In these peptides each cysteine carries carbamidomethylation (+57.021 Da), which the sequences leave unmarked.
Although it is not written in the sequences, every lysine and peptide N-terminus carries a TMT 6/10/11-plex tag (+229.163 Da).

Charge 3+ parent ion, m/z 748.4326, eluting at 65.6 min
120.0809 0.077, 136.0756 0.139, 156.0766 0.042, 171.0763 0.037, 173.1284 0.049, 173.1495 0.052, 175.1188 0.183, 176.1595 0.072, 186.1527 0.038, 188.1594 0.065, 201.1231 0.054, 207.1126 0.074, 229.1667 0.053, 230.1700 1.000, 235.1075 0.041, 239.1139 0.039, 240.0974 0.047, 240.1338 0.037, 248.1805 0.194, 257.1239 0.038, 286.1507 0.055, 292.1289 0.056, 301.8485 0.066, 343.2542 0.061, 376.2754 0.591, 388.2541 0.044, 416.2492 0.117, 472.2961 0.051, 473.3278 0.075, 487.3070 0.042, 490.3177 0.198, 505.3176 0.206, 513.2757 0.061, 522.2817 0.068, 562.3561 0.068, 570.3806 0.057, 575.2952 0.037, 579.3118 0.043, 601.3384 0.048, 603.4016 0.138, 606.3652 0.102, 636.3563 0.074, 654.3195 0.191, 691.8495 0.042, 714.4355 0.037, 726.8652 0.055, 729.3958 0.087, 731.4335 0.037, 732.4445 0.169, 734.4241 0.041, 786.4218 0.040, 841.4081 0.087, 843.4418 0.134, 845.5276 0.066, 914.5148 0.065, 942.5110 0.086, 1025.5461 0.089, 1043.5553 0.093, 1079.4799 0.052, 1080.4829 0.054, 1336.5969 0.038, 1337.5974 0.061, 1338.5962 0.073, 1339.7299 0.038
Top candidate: LEEQGGVTVQQIEINK (confidence 0.90)
Mods: only the fixed ones
Formula: C92[13C]8H169N23[15N]2O32
Error: +8.2 ppm
Explained intensity: 47%
Bond coverage: 13 of 15
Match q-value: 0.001
Protein match: Paramyosin (A0A286QYA2)
Protein positions: 72-87
Assignments:
  230.1700 intact tag
  343.2542 b1
  376.2754 y1
  472.2961 b2
  490.3177 y2
  601.3384 b3
  603.4016 y3
  714.4355 y4-H2O
  729.3958 b4
  732.4445 y4
  786.4218 b5
  843.4418 b6
  845.5276 y5
  914.5148 a7
  942.5110 b7
  1025.5461 b8-H2O
  1043.5553 b8

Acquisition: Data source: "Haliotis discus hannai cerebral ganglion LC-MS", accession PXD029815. The specimen is from Haliotis discus hannai. Proteolytic enzyme: trypsin. Spectra were recorded on LTQ FT using HCD fragmentation.